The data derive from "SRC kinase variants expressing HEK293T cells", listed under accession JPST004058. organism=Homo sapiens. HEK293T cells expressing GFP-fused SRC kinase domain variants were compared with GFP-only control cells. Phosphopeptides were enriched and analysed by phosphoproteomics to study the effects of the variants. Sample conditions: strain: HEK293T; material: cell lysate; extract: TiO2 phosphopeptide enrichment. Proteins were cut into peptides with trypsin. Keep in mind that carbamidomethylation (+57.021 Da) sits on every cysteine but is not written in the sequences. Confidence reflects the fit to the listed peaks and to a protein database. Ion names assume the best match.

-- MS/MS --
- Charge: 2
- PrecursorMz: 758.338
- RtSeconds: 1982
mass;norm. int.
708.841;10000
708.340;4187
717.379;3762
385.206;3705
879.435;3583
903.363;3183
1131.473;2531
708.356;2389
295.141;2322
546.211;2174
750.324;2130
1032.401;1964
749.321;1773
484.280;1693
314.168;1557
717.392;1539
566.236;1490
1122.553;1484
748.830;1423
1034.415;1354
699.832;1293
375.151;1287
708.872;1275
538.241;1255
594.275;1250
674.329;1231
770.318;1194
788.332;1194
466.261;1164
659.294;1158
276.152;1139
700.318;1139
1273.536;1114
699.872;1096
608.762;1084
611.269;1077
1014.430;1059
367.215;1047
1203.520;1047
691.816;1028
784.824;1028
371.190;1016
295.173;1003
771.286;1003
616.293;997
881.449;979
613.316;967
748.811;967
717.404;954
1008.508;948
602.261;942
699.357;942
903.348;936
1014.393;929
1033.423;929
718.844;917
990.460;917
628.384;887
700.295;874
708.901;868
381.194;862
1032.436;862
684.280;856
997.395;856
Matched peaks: 546.21 = y3, 659.29 = y4, 788.33 = y5, 903.36 = y6, 1032.40 = y7, 1131.47 = y8, 566.24 = y8(2+), 1273.54 = y10, 314.17 = b3, 385.21 = b4, 484.28 = b5, 613.32 = b6, 770.32 = y5-H2O, 1014.39 = y7-H2O, 466.26 = b5-H2O, 749.32 = precursor-H2O(2+), 371.19 = internal AAVE
Candidates, best first:
  ELAAVEDELY[Phospho]QR, 0.99
Theoretical neutral mass: 1514.6654 Da | Explained intensity: 29% | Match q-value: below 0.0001 | Protein match: BRD4-interacting chromatin-remodeling complex-associated protein (BICRA, Q9NZM4) | Protein positions: 1431-1442 | Organism: Homo sapiens | Measured neutral mass: 1514.661 Da